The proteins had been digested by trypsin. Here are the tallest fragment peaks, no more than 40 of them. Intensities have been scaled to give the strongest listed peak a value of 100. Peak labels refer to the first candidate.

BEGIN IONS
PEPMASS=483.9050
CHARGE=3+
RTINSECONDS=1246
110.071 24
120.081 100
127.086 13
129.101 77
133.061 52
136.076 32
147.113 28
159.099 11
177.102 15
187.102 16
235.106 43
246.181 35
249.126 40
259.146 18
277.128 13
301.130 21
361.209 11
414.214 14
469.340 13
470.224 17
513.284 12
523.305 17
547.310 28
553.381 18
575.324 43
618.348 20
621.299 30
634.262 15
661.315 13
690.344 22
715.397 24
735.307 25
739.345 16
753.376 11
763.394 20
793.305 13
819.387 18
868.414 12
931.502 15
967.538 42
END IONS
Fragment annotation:
y1: 147.113
y2: 246.181
y3: 361.209
y5: 547.310
y6: 618.348
y7: 715.397
b5: 634.262
b6: 735.307
y1-H2O: 129.101
a2: 235.106
internal PASVD: 470.224
immonium H: 110.071
immonium F: 120.081
immonium Y: 136.076
Candidates, best first:
1. DFYHATPASVDVK 99%
Elemental formula: C66H96N16O21
Mass error: -0.3 ppm
Cleavages seen: 7 of 12
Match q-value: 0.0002
Precursor neutral mass: 1448.693 Da
Order not fixed by the main ion series: D1-A5, S9-V10